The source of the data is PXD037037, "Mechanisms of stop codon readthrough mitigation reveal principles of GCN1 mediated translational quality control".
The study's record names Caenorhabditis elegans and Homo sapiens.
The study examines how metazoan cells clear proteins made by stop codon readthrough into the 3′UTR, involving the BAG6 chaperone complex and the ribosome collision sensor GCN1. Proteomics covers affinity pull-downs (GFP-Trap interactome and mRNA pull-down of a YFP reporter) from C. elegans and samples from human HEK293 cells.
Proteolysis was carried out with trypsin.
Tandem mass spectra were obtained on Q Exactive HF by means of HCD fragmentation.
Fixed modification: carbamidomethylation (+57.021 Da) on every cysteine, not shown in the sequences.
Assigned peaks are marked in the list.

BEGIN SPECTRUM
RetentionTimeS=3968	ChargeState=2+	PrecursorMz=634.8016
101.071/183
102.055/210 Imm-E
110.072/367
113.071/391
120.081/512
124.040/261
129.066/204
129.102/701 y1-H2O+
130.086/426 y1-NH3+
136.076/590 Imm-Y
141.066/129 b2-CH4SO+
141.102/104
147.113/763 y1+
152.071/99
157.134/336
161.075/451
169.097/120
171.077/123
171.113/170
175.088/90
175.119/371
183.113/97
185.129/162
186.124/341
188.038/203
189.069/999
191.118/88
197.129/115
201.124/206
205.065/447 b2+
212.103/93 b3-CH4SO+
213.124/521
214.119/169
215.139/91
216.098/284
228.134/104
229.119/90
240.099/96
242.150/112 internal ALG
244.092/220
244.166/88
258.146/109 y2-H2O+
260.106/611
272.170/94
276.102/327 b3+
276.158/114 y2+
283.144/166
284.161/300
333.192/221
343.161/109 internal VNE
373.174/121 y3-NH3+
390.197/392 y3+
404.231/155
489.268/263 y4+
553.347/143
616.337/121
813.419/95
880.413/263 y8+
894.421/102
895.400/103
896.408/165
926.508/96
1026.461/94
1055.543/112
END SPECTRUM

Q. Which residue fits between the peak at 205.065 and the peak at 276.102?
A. Peak-to-peak difference 71.037; matches alanine (A), residue mass 71.037.

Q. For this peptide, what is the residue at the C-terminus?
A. Lysine (K)

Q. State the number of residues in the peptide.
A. 12 residues in total.

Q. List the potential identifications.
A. GM[Oxidation]ALGNGYVNEK
Assignment confidence: almost certain, 99%

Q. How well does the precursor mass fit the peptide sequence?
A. Error in ppm: +1.5 (calculated m/z 634.8006).